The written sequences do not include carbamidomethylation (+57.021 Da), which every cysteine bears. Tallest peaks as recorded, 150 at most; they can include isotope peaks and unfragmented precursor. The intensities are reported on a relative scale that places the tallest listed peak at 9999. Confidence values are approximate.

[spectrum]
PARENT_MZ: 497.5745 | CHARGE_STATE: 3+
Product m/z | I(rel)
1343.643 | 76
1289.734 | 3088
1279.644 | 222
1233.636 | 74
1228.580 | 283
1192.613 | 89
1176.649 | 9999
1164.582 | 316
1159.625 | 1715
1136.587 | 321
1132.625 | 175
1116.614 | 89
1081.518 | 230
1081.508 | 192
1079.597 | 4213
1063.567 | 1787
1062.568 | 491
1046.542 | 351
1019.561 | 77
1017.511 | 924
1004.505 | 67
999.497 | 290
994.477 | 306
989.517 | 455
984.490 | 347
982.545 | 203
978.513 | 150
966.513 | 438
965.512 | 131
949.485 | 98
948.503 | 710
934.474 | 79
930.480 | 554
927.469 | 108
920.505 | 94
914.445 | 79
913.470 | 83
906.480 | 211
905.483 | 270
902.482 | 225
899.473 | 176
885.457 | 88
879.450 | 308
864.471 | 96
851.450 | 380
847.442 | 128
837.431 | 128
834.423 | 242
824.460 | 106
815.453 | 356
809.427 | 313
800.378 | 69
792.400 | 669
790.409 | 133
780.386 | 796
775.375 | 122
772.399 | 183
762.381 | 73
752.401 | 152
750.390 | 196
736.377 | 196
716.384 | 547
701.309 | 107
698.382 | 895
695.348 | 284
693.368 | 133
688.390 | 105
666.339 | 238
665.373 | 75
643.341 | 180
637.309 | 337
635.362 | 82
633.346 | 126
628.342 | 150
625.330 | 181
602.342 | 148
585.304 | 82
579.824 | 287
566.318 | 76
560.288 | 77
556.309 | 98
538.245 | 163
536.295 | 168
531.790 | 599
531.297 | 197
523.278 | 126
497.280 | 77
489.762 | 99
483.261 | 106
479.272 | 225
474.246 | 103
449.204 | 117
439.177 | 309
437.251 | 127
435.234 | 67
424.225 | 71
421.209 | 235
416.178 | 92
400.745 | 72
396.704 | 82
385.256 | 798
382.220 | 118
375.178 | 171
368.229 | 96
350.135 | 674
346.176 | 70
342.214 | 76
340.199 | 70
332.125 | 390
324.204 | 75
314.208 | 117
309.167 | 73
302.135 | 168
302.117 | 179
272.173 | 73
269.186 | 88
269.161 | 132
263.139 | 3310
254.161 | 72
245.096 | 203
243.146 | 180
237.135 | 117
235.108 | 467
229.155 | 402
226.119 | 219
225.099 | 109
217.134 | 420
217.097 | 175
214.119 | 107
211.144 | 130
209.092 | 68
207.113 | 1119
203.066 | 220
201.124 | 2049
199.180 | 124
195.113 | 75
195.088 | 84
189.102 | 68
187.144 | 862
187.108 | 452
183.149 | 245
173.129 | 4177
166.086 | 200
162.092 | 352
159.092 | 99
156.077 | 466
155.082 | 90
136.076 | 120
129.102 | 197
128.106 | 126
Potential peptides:
#1 FSDVNKVHGPM[Oxidation]PF (fairly confident, 90%)
Modified residues: oxidation on M11 | Molecular formula: C68H99N17O19S | Monoisotopic mass: 1489.7024 Da | Cleavages seen: 10 of 12 | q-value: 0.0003 | Species: Caenorhabditis elegans | Measured neutral mass: 1489.702 Da
Fragment annotation: 166.086 (y1), 207.113 (a2), 217.097 (b2-H2O), 235.108 (b2), 263.139 (y2), 332.125 (b3-H2O), 346.176 (b6(2+)), 350.135 (b3), 421.209 (a4), 449.204 (b4), 637.309 (y6-CH4SO), 701.309 (y6), 736.377 (y7-CH4SO), 772.399 (b7-H2O), 790.409 (b7), 800.378 (y7), 864.471 (y8-CH4SO), 899.473 (a8), 927.469 (b8), 978.513 (y9-CH4SO), 984.490 (b9), 1164.582 (b11-CH4SO), 1192.613 (y11-CH4SO), 1228.580 (b11), 1279.644 (y12-CH4SO), 1343.643 (y12)

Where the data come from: This one is from Caenorhabditis elegans. Recorded for this sample: strain: syp-4::ha(ie29); gfp::cosa-1(meIs8); genotype: HA-tagged SYP-4, GFP-tagged COSA-1; material: meiotic nuclei from germline; time: young adult (48 hours after L1); medium: peptone-enriched nematode growth medium with E. coli OP50; treatment: bait: anti-HA antibody (SYP-4::HA); extract: anti-HA immunoprecipitation, in-gel digestion. Proteins were cut into peptides with chymotrypsin.